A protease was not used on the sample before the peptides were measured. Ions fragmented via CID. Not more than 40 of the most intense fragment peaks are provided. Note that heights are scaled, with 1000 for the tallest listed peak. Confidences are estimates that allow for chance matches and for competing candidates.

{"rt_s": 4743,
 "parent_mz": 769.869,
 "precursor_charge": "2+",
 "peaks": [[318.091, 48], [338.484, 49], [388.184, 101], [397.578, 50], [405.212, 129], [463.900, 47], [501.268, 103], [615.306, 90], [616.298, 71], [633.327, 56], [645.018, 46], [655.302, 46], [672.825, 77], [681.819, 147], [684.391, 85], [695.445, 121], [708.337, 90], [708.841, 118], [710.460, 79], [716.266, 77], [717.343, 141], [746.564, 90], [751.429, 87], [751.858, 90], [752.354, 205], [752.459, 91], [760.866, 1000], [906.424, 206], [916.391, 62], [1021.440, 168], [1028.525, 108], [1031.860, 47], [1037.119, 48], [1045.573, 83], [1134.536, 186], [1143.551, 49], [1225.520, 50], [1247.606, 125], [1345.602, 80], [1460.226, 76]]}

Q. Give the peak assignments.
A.
m/z 906.424: y9
m/z 1021.440: y10 +D
m/z 1134.536: y11 +I
m/z 405.212: b3 +QYI
m/z 633.327: b5 +ID
m/z 1045.573: b9
m/z 1247.606: b11 +DS
m/z 681.819: b12 2+ +D
m/z 717.343: b13 2+ +A
m/z 388.184: b3-NH3
m/z 501.268: b4-NH3
m/z 615.306: b5-H2O
m/z 616.298: b5-NH3
m/z 1028.525: b9-NH3
m/z 1143.551: b10-NH3
m/z 1345.602: b12-NH3
m/z 672.825: b12-H2O 2+
m/z 708.337: b13-H2O 2+
m/z 708.841: b13-NH3 2+
m/z 760.866: p-H2O 2+
m/z 318.091: internal DSD

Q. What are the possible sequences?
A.
  QYIIDNKGIDSDAS - confident

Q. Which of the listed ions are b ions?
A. b3, b5, b9, b11, b12 and b13.

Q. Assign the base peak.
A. m/z 760.866 represents p-H2O 2+, namely the whole peptide after loss of water.

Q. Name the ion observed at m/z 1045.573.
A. The ion observed at m/z 1045.573 is b9. It represents the first 9 residues (QYIIDNKGI), charge 1+.